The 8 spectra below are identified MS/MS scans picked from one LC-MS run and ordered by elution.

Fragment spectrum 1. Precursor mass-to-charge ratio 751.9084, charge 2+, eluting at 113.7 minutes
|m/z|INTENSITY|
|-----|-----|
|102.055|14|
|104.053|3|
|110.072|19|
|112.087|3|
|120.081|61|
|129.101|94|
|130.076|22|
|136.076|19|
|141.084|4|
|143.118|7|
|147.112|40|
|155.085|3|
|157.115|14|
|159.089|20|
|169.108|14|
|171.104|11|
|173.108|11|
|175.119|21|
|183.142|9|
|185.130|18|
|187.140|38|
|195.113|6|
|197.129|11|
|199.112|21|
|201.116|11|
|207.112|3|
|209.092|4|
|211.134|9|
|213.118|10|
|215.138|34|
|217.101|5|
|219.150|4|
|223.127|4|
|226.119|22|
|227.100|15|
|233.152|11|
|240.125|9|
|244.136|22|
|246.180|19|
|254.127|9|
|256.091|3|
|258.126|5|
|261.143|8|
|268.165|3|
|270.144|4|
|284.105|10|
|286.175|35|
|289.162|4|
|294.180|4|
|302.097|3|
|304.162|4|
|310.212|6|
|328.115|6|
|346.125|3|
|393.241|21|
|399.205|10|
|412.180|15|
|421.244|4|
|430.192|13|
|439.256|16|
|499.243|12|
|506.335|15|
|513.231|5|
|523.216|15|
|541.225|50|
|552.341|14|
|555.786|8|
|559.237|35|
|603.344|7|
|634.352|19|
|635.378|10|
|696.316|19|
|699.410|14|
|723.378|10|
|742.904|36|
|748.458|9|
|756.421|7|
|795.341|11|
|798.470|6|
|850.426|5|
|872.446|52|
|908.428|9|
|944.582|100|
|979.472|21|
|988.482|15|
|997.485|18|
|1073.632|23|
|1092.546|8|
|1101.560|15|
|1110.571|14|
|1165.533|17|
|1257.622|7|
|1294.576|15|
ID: EGDKEPVIELFVK
Posterior probability: 0.99
Mods: none | Calculated monoisotopic mass: 1501.8028 Da | Explained intensity: 46% | Bond coverage: 9 of 12 | Protein's organism: Gallus gallus
Fragment annotation: y(1) at 147.112; y(2) at 246.180; y(4) at 506.335; y(5) at 635.378; y(6) at 748.458; y(8) at 944.582; y(9) at 1073.632; b(3) at 302.097; b(4) at 430.192; b(5) at 559.237; b(9) at 997.485; b(9)²⁺ at 499.243; b(10) at 1110.571; b(10)²⁺ at 555.786; b(11) at 1257.622; y(1)-H2O at 129.101; b(4)-H2O at 412.180; b(5)-H2O at 541.225; b(8)-H2O at 850.426; b(9)-H2O at 979.472; b(10)-H2O at 1092.546; a(1) at 102.055; prec-H2O²⁺ at 742.904; int PVI at 310.212; int EPVI at 439.256; int PVIEL at 552.341; int PVIELF at 699.410; immonium F at 120.081

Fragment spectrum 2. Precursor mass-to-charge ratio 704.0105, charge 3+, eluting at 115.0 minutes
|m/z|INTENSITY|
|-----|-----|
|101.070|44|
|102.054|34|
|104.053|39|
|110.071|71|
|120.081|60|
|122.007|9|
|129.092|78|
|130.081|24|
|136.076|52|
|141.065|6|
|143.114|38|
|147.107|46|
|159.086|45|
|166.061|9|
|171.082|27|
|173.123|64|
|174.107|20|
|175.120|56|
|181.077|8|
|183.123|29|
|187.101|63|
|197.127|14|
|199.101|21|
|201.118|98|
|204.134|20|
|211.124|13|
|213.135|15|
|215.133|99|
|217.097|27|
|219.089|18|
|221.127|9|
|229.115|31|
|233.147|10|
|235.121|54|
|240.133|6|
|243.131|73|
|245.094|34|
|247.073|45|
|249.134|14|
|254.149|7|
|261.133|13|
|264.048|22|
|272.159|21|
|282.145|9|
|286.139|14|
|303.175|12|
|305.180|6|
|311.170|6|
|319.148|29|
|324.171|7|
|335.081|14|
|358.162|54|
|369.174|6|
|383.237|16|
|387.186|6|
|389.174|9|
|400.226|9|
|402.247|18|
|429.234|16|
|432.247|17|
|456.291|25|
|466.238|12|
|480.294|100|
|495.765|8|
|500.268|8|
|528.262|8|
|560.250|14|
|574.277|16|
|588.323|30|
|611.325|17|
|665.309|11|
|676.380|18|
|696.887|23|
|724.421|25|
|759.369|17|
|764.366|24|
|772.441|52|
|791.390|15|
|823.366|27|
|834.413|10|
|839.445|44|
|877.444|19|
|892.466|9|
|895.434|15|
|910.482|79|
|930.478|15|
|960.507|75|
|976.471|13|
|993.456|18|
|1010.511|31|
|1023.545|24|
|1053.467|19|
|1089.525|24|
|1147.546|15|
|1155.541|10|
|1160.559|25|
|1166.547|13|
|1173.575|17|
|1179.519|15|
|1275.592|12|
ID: LEDVASEDNNLADLMPHVK
Posterior probability: 0.99
Mods: none | Calculated monoisotopic mass: 2109.0048 Da | Explained intensity: 21% | Bond coverage: 9 of 18
Fragment annotation: y(3) at 383.237; y(4) at 480.294; y(5) at 611.325; y(6) at 724.421; y(7) at 839.445; y(8) at 910.482; b(2) at 243.131; b(3) at 358.162; b(5) at 528.262; y(8)-H2O at 892.466; a(5) at 500.268; immonium E at 102.054; immonium M at 104.053; immonium H at 110.071

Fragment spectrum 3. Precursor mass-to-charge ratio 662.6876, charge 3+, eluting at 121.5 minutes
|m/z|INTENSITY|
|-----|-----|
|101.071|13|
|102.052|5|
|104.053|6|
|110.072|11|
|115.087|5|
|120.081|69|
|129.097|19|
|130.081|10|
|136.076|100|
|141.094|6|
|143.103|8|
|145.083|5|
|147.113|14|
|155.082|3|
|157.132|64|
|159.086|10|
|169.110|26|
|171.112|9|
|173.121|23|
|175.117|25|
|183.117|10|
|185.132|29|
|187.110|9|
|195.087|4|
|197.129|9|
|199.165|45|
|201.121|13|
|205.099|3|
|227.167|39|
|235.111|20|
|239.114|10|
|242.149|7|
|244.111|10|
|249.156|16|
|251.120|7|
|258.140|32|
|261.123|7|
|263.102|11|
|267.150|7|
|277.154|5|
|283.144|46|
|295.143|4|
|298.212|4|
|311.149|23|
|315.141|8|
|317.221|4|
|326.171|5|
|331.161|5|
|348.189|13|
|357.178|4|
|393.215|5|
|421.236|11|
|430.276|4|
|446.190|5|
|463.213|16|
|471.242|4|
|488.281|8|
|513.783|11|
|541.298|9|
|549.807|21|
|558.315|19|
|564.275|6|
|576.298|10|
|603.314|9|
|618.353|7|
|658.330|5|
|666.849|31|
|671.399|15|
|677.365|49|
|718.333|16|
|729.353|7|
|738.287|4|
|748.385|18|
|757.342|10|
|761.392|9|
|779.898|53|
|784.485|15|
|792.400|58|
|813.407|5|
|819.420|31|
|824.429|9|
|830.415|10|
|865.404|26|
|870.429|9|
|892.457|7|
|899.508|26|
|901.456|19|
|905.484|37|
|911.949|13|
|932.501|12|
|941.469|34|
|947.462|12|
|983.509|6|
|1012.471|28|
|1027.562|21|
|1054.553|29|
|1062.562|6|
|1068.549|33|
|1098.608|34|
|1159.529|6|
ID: AIEDLRDQILAATIDNSK
Posterior probability: 0.99
Mods: none | Calculated monoisotopic mass: 1985.0429 Da | Explained intensity: 20% | Bond coverage: 10 of 17
Fragment annotation: y(1) at 147.113; y(3) at 348.189; y(4) at 463.213; y(5) at 576.298; y(7) at 748.385; y(8) at 819.420; y(9) at 932.501; y(16)²⁺ at 901.456; b(7) at 813.407; b(8) at 941.469; b(8)²⁺ at 471.242; b(9) at 1054.553; y(3)-NH3 at 331.161; y(4)-NH3 at 446.190; y(10)-H2O at 1027.562; y(16)-H2O²⁺ at 892.457; b(17)-NH3²⁺ at 911.949; a(2) at 157.132; immonium Q at 101.071

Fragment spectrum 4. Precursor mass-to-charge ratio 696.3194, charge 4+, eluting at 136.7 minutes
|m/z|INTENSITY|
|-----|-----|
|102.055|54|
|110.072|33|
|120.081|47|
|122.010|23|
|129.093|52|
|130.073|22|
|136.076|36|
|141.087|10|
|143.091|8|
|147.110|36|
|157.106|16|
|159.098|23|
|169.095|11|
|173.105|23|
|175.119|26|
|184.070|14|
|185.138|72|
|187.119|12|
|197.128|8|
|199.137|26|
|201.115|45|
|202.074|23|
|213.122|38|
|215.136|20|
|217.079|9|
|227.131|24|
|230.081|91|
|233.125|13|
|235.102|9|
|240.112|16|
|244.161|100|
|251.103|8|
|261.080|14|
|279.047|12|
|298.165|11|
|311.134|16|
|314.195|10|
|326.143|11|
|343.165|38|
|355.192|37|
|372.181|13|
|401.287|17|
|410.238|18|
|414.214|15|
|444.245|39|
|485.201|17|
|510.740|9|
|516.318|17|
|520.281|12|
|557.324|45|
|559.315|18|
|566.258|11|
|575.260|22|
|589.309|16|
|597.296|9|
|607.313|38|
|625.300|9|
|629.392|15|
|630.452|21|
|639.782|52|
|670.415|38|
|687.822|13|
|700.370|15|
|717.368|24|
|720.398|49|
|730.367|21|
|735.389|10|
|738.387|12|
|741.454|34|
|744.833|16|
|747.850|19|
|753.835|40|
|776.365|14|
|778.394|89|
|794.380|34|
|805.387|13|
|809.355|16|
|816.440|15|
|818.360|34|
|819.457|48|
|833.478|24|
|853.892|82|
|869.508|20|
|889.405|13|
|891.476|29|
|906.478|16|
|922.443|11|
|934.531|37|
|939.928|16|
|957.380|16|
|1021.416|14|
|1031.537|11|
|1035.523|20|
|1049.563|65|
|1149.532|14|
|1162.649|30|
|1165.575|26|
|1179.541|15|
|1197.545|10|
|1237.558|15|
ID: EKEAHGAAPEEELDEC(+45.99)EQALLAEPK
Posterior probability: 0.90
Mods: methylthio (MMTS) blocking on C16 | Calculated monoisotopic mass: 2781.2473 Da | Explained intensity: 24% | Bond coverage: 11 of 24
Fragment annotation: y(4) at 444.245; y(5) at 557.324; y(6) at 670.415; y(7) at 741.454; y(8) at 869.508; b(8) at 794.380; b(10)²⁺ at 510.740; b(11) at 1149.532; b(11)²⁺ at 575.260; b(12)²⁺ at 639.782; b(14)²⁺ at 753.835; b(15)²⁺ at 818.360; b(17)²⁺ at 957.380; b(18)²⁺ at 1021.416; y(3)-H2O at 355.192; b(8)-H2O at 776.365; b(11)-H2O²⁺ at 566.258; b(13)-NH3²⁺ at 687.822; b(14)-H2O²⁺ at 744.833; b(15)-H2O²⁺ at 809.355; a(1) at 102.055; immonium H at 110.072

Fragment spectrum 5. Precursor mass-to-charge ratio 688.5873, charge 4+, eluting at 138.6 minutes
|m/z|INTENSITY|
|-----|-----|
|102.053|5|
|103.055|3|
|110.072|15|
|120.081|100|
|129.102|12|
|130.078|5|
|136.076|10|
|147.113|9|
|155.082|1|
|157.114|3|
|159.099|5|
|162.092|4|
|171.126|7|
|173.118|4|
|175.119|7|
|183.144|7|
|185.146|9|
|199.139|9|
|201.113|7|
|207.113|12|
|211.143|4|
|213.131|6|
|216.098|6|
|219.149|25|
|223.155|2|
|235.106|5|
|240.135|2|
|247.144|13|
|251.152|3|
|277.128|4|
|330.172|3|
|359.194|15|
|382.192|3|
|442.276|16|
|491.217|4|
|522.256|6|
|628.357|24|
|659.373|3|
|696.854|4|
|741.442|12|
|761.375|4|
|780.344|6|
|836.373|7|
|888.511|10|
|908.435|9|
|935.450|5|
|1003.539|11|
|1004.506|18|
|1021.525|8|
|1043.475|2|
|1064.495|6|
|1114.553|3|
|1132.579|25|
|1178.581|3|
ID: FSQMLHPIFEEASNVIKEEYPDK
Posterior probability: 0.90
Mods: none | Calculated monoisotopic mass: 2750.3262 Da | Explained intensity: 49% | Bond coverage: 10 of 22 | Protein's organism: Gallus gallus
Fragment annotation: y(1) at 147.113; y(3) at 359.194; y(4) at 522.256; y(6) at 780.344; y(7) at 908.435; y(8) at 1021.525; y(12)²⁺ at 696.854; y(13)²⁺ at 761.375; y(17)²⁺ at 1004.506; b(2) at 235.106; y(1)-H2O at 129.102; a(2) at 207.113; int PI at 211.143; int SQ at 216.098; int LH-CO at 223.155; int LH at 251.152; int MLH at 382.192; immonium H at 110.072; immonium F at 120.081; immonium Y at 136.076

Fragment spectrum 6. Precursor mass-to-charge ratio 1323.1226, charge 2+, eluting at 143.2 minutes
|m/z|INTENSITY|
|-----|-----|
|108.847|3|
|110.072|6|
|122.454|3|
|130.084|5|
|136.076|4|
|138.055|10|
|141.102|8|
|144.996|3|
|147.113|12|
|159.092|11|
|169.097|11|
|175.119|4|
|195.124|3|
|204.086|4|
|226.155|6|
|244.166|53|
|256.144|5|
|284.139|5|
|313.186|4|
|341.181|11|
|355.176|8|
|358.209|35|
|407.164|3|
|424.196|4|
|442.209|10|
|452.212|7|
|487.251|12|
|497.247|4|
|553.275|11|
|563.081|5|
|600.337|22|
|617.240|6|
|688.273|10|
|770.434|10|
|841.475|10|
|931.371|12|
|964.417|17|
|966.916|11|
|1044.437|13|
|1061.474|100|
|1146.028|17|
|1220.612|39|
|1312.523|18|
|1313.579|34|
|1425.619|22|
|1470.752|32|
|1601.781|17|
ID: APWSMDENLMHISYEAGILENPK
Posterior probability: 0.99
Mods: none | Calculated monoisotopic mass: 2644.2302 Da | Explained intensity: 67% | Bond coverage: 17 of 22 | Protein's organism: Gallus gallus
Fragment annotation: y(1) at 147.113; y(2) at 244.166; y(3) at 358.209; y(4) at 487.251; y(5) at 600.337; y(7) at 770.434; y(8) at 841.475; y(11) at 1220.612; y(13) at 1470.752; y(14) at 1601.781; y(20)²⁺ at 1146.028; b(2) at 169.097; b(3) at 355.176; b(4) at 442.209; b(6) at 688.273; b(8) at 931.371; b(9) at 1044.437; b(11) at 1312.523; b(12) at 1425.619; b(17)²⁺ at 966.916; y(2)-H2O at 226.155; y(3)-NH3 at 341.181; b(4)-H2O at 424.196; a(2) at 141.102; int PW-CO at 256.144; int PW at 284.139; int PWSMD at 617.240; immonium H at 110.072; immonium Y at 136.076; immonium W at 159.092

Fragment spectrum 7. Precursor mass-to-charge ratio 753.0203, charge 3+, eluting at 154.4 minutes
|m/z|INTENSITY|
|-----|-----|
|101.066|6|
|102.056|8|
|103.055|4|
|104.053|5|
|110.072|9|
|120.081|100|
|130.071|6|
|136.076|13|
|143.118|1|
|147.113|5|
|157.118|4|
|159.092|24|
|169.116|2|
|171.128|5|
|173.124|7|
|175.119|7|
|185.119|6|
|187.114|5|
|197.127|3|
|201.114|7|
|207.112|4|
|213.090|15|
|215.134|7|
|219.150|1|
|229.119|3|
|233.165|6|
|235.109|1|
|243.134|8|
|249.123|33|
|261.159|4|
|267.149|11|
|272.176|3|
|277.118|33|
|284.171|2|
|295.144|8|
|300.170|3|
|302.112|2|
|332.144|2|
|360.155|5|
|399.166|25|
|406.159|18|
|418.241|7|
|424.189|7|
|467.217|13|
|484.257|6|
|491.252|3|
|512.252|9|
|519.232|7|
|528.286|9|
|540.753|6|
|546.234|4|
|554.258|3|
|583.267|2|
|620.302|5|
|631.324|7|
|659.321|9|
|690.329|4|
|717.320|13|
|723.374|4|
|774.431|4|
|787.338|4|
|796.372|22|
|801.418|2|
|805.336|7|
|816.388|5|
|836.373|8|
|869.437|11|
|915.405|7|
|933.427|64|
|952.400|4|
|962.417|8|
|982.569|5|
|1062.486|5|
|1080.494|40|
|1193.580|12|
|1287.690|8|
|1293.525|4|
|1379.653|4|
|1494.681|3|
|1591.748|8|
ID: FEELFPDWIFPSESDRDK
Posterior probability: 0.99
Mods: none | Calculated monoisotopic mass: 2256.0375 Da | Explained intensity: 65% | Bond coverage: 12 of 17 | Protein's organism: Gallus gallus
Fragment annotation: y(1) at 147.113; y(3) at 418.241; y(5) at 620.302; y(7) at 836.373; y(8) at 933.427; y(8)²⁺ at 467.217; y(9) at 1080.494; y(9)²⁺ at 540.753; y(10) at 1193.580; y(11) at 1379.653; y(11)²⁺ at 690.329; y(12) at 1494.681; y(13) at 1591.748; y(13)²⁺ at 796.372; b(2) at 277.118; b(3) at 406.159; y(9)-H2O at 1062.486; a(2) at 249.123; int LF-CO at 233.165; int EL at 243.134; int LF at 261.159; int WI-CO at 272.176; int WI at 300.170; int DW at 302.112; int FPD at 360.155; int PDW at 399.166; int PDWI at 512.252; int FPDW at 546.234; int PDWIF at 659.321; immonium E at 102.056; immonium F at 120.081; immonium W at 159.092

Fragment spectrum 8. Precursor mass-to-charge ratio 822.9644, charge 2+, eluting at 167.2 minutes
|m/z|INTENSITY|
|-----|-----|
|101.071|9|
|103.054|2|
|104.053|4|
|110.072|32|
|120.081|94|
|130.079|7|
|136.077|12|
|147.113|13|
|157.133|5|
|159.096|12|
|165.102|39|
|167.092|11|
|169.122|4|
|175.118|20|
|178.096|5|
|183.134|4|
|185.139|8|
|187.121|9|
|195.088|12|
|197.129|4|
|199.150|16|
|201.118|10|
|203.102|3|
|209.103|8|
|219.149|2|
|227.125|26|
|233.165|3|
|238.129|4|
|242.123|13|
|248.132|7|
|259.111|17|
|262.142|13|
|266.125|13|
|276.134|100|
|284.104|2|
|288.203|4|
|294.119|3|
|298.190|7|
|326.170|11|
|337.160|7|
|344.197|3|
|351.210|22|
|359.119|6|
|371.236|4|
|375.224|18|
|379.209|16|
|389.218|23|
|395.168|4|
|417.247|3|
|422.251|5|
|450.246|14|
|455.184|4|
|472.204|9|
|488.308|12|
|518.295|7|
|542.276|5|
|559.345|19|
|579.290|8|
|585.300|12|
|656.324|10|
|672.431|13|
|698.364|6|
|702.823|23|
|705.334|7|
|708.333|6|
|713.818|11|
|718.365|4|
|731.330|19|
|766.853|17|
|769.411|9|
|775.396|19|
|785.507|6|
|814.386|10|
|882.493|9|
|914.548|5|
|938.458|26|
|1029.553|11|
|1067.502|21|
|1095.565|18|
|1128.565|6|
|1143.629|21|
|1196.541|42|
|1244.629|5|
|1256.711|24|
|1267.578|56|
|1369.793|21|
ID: FQILNDEIIAILDK
Posterior probability: 0.99
Mods: none | Calculated monoisotopic mass: 1643.9134 Da | Explained intensity: 35% | Bond coverage: 11 of 13 | Protein's organism: Gallus gallus
Fragment annotation: y(1) at 147.113; y(2) at 262.142; y(3) at 375.224; y(4) at 488.308; y(5) at 559.345; y(6) at 672.431; y(7) at 785.507; y(8) at 914.548; y(10) at 1143.629; y(11) at 1256.711; y(12) at 1369.793; b(2) at 276.134; b(3) at 389.218; b(2)-NH3 at 259.111; int NDE at 359.119; int LNDE at 472.204; immonium Q at 101.071; immonium F at 120.081
Likely co-fragmented peptide: IAGHAEEYGAETLER, charge 2, m/z 823.39; its peaks: y(1) at 175.118; b(4) at 379.209; y(3) at 417.247; b(5) at 450.246; y(4) at 518.295; b(6) at 579.290; b(7) at 708.333; y(7) at 775.396; y(8) at 938.458; y(9) at 1067.502; y(10) at 1196.541; y(11) at 1267.578

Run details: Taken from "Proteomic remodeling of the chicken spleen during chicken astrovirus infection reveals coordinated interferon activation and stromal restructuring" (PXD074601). Organism of origin: Gallus gallus. Experimental condition: strain: specific-pathogen-free White Leghorn; material: spleen; time: 4 days post-infection. Proteolysis: trypsin. The instrument used was Q Exactive.